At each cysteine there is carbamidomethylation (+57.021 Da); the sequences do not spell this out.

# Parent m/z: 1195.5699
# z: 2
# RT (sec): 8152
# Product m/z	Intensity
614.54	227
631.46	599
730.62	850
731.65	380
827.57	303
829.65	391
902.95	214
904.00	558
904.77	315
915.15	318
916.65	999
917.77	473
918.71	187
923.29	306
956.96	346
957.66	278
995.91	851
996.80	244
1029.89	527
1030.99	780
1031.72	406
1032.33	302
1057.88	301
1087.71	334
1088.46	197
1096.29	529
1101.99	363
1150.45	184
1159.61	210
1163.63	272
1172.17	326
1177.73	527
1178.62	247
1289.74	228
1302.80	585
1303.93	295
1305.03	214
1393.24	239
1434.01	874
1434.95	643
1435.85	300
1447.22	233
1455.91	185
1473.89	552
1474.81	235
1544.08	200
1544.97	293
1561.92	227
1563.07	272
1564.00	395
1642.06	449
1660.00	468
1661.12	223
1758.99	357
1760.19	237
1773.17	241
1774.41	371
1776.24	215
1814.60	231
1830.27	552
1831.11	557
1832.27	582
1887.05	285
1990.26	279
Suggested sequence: AQEACGPLEMDSALSVVQNLEK with an M+1 precursor, 85%; alternatively none of these, 15%
Mods: only the fixed ones | Formula: C99H165N27O37S2 | Backbone bonds with an ion: 13 of 21 | From protein: Talin-1 (TLN1, Q9Y490) | Position in protein: 1041-1062 | Taxon: Homo sapiens | Measured neutral mass: 2389.125 Da (M+1 peak)
Ion assignments: 631.46 y5; 730.62 y6; 829.65 y7; 916.65 y8; 1029.89 y9; 1302.80 y12; 1434.01 y13; 1563.07 y14; 1773.17 y16; 1830.27 y17; 1990.26 y18; 995.91 y18++; 827.57 b8; 1087.71 b10; 1289.74 b12; 1473.89 b14; 1660.00 b16; 1758.99 b17; 1887.05 b18; 614.54 y5-NH3; 1544.97 y14-H2O; 1455.91 b14-H2O; 731.65 y6 isotope; 917.77 y8 isotope; 1303.93 y12 isotope; 1434.95 y13 isotope; 1474.81 b14 isotope; 1661.12 b16 isotope; 1760.19 b17 isotope; 1831.11 y17 isotope

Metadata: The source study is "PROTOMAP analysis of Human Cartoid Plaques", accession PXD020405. Organism: Homo sapiens. Recorded for this sample: material: carotid atherosclerotic plaque tissue; clinical group: carotid atherosclerosis; method: SDS-PAGE in-gel tryptic digest, label-free LC-MS/MS; fraction: gel band 4. Digest: trypsin. Precursors were fragmented using CID. Fragment m/z values are accurate only to about 0.5.